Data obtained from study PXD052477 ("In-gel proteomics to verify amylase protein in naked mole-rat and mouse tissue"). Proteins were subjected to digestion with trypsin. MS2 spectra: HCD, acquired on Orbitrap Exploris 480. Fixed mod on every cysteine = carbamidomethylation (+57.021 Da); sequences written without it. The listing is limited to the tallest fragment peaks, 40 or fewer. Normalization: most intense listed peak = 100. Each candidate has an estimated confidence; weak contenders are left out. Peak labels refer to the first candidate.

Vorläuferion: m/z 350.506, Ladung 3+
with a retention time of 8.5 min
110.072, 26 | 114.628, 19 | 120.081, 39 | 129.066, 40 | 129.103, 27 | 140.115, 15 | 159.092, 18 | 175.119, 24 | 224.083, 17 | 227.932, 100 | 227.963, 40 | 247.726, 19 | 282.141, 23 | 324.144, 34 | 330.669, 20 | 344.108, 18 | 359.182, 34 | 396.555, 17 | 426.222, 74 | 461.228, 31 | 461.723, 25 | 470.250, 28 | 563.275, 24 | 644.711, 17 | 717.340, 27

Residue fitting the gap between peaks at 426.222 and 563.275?
The gap is 137.053, which matches histidine (H), residue mass 137.059.

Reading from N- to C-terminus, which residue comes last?
Arginine, symbol R.

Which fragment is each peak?
y1 +R at 175.12, y3 +HN at 426.22, y4 +H at 563.28, y4^2 at 282.14, y5^2 +P at 330.67, y6 +G at 717.34, y6^2 at 359.18, y8^2 +GF at 461.23, b2 +GA at 129.07, imm. H at 110.07, imm. F at 120.08

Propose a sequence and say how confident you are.
GAGFGPHHNR
Reliability: high

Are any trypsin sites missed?
No, none.

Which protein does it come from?
OCIA domain-containing protein 2 isoform 2 (OCIAD2, A0A0P6K1Q7, Heterocephalus glaber), residues 119 to 128; it is shared, with other genes numbering 1.